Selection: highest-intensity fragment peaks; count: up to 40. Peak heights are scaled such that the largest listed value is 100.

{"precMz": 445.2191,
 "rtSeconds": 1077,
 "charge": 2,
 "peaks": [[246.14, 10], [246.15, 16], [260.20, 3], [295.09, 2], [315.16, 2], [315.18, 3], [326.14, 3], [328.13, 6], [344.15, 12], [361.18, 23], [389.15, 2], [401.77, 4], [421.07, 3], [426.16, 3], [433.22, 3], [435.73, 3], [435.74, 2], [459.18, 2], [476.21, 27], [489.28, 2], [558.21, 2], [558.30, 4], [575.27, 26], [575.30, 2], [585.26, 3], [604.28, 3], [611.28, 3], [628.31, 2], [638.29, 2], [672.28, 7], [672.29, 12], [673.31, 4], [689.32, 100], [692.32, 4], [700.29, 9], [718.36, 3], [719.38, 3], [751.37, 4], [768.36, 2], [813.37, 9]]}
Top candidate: SINVDDAR - 99%
PTMs: none; Precursor mass error: -7.3 ppm; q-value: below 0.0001; Protein: Citrate synthase (CCNA_01983, A0A0H3C985); Position in protein: 148-155; Organism: Caulobacter vibrioides
Peaks accounted for:
689.32  y6
476.21  y4
575.27  y5
361.18  y3
246.15  y2
344.15  y3-NH3
672.29  y6-NH3
459.18  y4-NH3
315.16  b3

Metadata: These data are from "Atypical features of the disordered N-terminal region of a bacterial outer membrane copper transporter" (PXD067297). Sampled organism(s): Caulobacter vibrioides NA1000. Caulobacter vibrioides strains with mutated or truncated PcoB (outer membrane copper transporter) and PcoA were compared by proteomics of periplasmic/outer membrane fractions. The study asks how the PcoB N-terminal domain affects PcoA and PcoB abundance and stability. Experimental condition: strain: NA1000; medium: PYE. The protease here was trypsin. Mass spectrometer: timsTOF Pro.